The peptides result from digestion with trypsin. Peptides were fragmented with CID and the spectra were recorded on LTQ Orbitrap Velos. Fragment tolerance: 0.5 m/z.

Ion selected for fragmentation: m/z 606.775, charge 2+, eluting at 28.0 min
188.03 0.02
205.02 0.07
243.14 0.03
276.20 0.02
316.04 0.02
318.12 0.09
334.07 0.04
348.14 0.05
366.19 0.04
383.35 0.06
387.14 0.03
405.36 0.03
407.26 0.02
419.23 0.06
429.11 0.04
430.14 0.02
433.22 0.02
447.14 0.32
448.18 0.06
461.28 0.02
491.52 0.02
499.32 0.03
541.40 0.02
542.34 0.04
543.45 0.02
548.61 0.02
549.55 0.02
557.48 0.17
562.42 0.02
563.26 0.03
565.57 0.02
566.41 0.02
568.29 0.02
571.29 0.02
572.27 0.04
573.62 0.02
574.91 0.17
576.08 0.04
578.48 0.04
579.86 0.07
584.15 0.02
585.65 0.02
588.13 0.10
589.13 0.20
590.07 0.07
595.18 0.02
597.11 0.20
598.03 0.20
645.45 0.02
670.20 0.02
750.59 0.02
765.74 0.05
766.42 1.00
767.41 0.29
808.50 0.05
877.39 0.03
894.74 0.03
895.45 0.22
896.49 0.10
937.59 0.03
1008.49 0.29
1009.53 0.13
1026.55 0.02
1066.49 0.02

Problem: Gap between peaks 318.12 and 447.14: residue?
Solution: Observed 129.02, residue mass 129.04, matched to glutamate (E).

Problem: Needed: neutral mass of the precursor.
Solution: 1211.535 Da, from (m/z − 1.00728) × 2.

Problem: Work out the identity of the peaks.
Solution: b2 205.02 | y2 276.20 | b3 318.12 | y3-H2O 387.14 | a4 419.23 | b4-H2O 429.11 | b4 447.14 | y4 568.29 | y6 766.42 | y6 isotope 767.41 | b7 808.50 | y7-H2O 877.39 | y7 895.45 | y7 isotope 896.49 | y8 1008.49 | y8 isotope 1009.53 | b9 1066.49

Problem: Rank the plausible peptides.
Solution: GM(+15.99)LEPTYEEK
Certainty: 0.99

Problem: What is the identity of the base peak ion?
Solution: The peak at m/z 766.42 belongs to y6, i.e. the last 6 residues (PTYEEK), charge 1+.

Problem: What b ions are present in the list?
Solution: b2, b3, b4, b7 and b9.

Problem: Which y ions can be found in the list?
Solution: y2, y4, y6, y7 and y8.

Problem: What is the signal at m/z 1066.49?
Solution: For m/z 1066.49, the assignment is b9: the first 9 residues (GMLEPTYEE), charge 1+.